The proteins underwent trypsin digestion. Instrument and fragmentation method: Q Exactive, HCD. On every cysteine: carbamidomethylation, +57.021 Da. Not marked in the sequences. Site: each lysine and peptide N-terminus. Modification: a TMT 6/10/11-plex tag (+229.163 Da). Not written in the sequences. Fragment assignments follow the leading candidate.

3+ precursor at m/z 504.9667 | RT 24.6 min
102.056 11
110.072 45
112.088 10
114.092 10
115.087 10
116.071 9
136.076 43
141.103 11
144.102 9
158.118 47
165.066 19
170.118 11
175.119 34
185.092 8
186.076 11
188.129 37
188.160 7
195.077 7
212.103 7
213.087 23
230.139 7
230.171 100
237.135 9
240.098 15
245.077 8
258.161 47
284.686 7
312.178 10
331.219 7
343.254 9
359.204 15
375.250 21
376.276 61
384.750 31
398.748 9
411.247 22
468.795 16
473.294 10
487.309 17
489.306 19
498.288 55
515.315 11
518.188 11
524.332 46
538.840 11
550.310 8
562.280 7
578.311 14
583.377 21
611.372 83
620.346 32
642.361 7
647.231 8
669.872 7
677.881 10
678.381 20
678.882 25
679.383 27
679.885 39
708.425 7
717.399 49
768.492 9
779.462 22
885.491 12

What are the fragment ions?
imm(E) (102.056); imm(R-NH3) (112.088); whole tag (230.171); b2^2 (258.161); a1 (331.219); y4^2 (359.204); y1 (376.276); b5^2 (398.748); y2-H2O (487.309); b2-NH3 (498.288); b2 (515.315); b3-NH3 (611.372); y3 (620.346); b4-NH3 (708.425); y4 (717.399); b5-NH3 (779.462); y6 (885.491)

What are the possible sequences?
Q[Deamidated]RLPAPDEK
Certainty: near certain, 98%

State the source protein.
Glycogen phosphorylase, muscle form (Pygm, Q9WUB3), residues 833 to 841; number of other genes with the same peptide: 1.

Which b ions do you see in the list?
b2 and b5.

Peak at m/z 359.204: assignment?
Peak m/z 359.204 -> y4^2: the last 4 residues (PDEK), charge 2+.

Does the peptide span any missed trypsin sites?
No cut occurred after R2, so the count is 1.